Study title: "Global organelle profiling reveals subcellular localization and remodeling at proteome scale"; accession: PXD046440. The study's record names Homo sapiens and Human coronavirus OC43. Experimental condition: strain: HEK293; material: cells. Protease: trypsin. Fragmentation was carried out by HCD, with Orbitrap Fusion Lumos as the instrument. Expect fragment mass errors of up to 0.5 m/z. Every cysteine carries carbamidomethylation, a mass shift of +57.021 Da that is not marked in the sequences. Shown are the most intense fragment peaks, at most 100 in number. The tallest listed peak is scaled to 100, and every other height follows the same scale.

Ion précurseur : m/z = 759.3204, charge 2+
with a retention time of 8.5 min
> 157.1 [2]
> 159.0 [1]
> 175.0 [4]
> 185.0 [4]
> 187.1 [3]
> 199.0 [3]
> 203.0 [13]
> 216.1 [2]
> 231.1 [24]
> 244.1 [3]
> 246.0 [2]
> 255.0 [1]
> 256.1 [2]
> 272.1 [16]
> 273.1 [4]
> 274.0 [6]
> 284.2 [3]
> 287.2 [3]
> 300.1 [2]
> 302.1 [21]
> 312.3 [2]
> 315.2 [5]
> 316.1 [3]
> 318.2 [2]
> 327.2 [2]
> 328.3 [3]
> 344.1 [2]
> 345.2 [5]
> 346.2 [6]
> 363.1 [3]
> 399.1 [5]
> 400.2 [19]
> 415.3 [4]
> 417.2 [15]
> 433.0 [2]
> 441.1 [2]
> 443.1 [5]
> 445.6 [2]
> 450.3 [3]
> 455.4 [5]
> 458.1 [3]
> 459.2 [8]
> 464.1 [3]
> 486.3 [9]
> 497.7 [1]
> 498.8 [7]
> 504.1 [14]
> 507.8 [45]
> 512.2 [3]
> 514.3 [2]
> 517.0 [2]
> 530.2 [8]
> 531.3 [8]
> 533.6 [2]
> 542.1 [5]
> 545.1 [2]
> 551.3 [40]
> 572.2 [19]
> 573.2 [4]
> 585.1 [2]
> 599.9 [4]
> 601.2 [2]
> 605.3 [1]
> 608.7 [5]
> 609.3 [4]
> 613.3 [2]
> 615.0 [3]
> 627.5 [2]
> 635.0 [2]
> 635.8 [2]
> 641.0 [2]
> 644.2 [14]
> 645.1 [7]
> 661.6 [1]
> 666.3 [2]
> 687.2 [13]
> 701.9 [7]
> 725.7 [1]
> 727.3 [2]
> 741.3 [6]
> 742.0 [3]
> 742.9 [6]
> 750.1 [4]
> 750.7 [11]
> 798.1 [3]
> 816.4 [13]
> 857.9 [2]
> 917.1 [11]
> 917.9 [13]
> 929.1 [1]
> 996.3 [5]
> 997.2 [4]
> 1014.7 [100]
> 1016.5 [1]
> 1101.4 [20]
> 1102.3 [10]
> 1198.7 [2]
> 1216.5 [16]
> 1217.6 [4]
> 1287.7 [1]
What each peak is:
175.0: y1
203.0: a2
231.1: b2
272.1: y2
274.0: a3
302.1: b3
399.1: b4-18
400.2: y3
417.2: b4
459.2: y8^2
486.3: b5-18
504.1: b5
507.8: y9^2
551.3: y10^2
572.2: y5
644.2: y12^2
687.2: y6
816.4: y7
917.1: y8
1014.7: y9
1101.4: y10
1102.3: y10 iso1
1216.5: y11
1217.6: y11 iso1
Possible peptides:
1. DDADSPTEDGDKPR (confidence 0.99)
Modified residues: none
Molecular formula: C59H92N18O29
Monoisotopic mass: 1516.6278 Da
Explained intensity: 64%
Cleavages seen: 11 of 13
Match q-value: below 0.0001
Protein match: E3 ubiquitin-protein ligase MGRN1 (MGRN1, O60291)
Protein positions: 102-115
Organism: Homo sapiens
Observed mass: 1516.626 Da
Residues whose order the peaks leave open: G10-D11